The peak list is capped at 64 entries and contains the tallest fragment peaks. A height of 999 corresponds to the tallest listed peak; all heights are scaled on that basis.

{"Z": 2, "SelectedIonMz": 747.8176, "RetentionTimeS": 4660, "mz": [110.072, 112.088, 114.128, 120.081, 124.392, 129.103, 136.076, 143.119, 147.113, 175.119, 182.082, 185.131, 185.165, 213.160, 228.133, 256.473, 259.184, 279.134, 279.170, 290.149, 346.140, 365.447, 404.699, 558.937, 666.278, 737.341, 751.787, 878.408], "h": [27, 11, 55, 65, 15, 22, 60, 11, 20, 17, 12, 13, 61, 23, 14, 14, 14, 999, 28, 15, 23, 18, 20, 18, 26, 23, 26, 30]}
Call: no reliable match

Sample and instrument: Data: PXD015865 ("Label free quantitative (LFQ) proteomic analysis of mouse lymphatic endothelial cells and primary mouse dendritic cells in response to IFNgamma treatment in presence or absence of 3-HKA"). The biological material was derived from Mus musculus. The proteins underwent trypsin digestion. Acquisition was done on Q Exactive.